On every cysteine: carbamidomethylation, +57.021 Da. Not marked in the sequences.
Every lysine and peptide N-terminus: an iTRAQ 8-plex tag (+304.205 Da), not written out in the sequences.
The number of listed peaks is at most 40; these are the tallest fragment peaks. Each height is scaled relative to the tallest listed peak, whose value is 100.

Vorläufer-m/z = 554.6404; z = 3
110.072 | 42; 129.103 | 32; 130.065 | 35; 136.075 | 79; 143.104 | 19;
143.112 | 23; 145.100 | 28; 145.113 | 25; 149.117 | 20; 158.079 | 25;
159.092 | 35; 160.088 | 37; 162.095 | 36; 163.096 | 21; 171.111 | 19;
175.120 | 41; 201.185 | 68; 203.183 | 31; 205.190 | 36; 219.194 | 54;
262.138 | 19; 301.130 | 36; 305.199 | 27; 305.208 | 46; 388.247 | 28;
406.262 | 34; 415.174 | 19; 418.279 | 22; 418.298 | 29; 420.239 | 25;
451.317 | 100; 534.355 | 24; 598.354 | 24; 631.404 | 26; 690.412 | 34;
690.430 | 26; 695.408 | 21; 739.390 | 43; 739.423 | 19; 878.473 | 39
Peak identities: 451.32 y1+ +K; 598.35 y2+ +M(ox); 695.41 y3+ +P; 406.26 b1+ +T; 739.39 b4+ +FEG; 534.36 y2-CH4SO+
Plausible peptides: {"TFEGIDPM(ox)K": 0.99}
PTMs: oxidation on M8 | Formula: C60[13C]14H120N16[15N]2O22S | Error: +2.3 ppm | Explained intensity: 18% | Backbone bonds with an ion: 5 of 8 | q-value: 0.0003 | Neutral mass: 1660.899 Da

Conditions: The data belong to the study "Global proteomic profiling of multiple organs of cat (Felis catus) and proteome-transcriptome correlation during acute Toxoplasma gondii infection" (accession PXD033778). This one is from Felis catus. Sample conditions: time: 7 days post-infection. The proteins were cleaved with trypsin. The data come from TripleTOF 5600.